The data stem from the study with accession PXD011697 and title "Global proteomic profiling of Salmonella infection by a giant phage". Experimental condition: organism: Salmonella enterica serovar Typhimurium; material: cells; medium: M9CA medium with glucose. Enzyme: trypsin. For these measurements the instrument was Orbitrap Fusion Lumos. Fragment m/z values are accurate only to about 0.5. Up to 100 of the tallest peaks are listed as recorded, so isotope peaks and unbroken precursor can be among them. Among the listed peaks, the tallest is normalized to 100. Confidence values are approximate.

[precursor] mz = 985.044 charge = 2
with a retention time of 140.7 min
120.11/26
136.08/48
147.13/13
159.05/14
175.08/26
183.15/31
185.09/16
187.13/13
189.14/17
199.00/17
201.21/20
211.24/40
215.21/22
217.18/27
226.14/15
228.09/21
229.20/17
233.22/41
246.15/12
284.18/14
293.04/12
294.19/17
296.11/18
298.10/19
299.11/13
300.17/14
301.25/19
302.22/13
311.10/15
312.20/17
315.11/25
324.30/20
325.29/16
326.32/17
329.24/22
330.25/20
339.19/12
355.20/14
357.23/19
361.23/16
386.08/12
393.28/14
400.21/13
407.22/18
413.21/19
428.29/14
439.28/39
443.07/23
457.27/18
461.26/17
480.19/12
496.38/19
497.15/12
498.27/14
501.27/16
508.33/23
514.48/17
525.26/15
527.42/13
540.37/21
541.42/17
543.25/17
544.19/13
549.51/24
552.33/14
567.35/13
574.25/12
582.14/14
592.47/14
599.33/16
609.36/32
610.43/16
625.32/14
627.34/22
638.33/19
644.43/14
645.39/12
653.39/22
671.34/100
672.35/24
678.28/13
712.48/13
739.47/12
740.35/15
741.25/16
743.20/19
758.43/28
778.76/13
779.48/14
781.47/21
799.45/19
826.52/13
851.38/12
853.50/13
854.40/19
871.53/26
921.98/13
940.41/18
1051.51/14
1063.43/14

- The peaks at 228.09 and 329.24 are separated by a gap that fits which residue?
  Gap of 101.15 observed, consistent with residue mass 101.05 for threonine (T).

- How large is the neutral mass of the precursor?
  The neutral mass is 1968.073 Da, from (m/z − 1.00728) × 2.

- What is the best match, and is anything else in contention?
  {"GGLTQGLMLLWQPLIDTL": "firm, 99%"}

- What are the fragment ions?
  233.22 y2 +TL
461.26 y4 +ID
671.34 y6 +PL
799.45 y7 +Q
228.09 b3 +GGL
329.24 b4 +T
457.27 b5 +Q
627.34 b7 +GL
758.43 b8 +M
871.53 b9 +L
215.21 y2-H2O
653.39 y6-H2O
781.47 y7-H2O
439.28 b5-H2O
496.38 b6-H2O
609.36 b7-H2O
740.35 b8-H2O
853.50 b9-H2O
301.25 a4
159.05 immonium W
672.35 y6 isotope

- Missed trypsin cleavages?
  Zero missed sites.

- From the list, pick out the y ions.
  y2, y4, y6 and y7.

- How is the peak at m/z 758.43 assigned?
  m/z 758.43 is due to b8, that is, the first 8 residues (GGLTQGLM), charge 1+.